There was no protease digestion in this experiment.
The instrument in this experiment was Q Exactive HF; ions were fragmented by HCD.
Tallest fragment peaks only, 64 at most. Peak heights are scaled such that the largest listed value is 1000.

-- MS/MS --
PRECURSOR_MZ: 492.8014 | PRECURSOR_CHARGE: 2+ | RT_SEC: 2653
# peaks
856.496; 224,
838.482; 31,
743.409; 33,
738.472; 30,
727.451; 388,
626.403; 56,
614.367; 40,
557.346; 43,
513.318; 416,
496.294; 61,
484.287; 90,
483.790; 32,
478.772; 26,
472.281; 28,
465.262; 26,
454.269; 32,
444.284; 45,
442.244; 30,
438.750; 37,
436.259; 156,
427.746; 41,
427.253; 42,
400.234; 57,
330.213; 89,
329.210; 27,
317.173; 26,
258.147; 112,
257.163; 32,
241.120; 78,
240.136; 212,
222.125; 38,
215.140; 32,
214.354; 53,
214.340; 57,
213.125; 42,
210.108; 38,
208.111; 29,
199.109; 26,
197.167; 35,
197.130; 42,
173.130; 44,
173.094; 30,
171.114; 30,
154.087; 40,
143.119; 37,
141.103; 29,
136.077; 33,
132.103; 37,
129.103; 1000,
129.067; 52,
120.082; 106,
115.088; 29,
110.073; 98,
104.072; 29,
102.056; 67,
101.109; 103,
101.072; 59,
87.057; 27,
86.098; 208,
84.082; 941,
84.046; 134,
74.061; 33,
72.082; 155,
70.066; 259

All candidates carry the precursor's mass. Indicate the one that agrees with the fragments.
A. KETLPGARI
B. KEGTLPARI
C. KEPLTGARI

Answer: A (KETLPGARI).

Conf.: 99%
Peaks accounted for: imm. P = 70.07 | imm. T = 74.06 | imm. E-H2O = 84.05 | imm. K-NH3 = 84.08 | imm. L/I = 86.10 | a1 = 101.11 | imm. E = 102.06 | y1 = 132.10 | b2-H2O = 240.14 | b2-NH3 = 241.12 | y5++ = 257.16 | b2 = 258.15 | b8++ = 427.25 | a4 = 444.28 | b4-H2O = 454.27 | b4 = 472.28 | precursor-H2O++ = 483.79 | precursor-NH3++ = 484.29 | y5-NH3 = 496.29 | y5 = 513.32 | y6 = 626.40 | y7 = 727.45 | y8-H2O = 838.48 | y8 = 856.50